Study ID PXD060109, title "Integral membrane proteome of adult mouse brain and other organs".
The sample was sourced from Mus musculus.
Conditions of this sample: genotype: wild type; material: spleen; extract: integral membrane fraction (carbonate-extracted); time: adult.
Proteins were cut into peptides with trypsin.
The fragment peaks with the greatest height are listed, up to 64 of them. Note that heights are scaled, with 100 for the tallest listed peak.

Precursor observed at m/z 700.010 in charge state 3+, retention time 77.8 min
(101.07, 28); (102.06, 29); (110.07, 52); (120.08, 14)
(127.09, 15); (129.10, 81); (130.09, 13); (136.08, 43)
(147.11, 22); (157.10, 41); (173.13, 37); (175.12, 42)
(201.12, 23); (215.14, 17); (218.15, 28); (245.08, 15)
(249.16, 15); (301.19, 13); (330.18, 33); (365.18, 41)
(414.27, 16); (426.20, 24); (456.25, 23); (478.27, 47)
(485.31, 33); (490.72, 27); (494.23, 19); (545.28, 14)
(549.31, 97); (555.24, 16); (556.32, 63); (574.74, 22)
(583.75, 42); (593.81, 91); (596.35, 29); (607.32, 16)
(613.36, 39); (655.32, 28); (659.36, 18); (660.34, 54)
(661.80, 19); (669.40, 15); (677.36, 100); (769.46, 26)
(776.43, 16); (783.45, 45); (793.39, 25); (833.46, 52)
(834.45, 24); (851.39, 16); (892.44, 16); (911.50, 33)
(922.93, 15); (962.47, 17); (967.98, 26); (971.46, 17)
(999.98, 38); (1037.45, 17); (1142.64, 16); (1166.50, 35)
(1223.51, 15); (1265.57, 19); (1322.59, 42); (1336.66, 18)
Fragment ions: 147.11 y1 +K; 218.15 y2 +A; 365.18 y3 +M(ox); 478.27 y4 +L; 549.31 y5 +A; 677.36 y6 +Q; 776.43 y7 +V; 833.46 y8 +G; 793.39 y14 2+; 922.93 y17 2+ +SAT; 971.46 y18 2+ +P; 999.98 y19 2+ +G; 157.10 b2 +VG; 892.44 b9; 1265.57 b12 +DEE; 1322.59 b13 +G; 661.80 b13 2+; 130.09 y1-NH3; 201.12 y2-NH3; 301.19 y3-CH4SO; 414.27 y4-CH4SO; 485.31 y5-CH4SO; 613.36 y6-CH4SO; 660.34 y6-NH3; 769.46 y8-CH4SO; 962.47 y18-H2O 2+; 967.98 y19-CH4SO 2+; 129.10 a2; 245.08 internal-ED; 494.23 internal-PSATH; 607.32 internal-PSATHL; 101.07 immonium Q; 102.06 immonium E; 110.07 immonium H
Top hit: VGPSATHLEDEEGVQALM(ox)AK
Assignment confidence: secure, 99%
Modified residues: oxidation on M18; Elemental formula: C88H144N24O33S; Share of listed intensity explained: 57%; Bond coverage: 13 of 19; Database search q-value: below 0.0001; Protein match: Protein disulfide-isomerase A2 (Pdia2, D3Z6P0); Position in protein: 154-173; Organism: Mus musculus; Observed mass: 2097.008 Da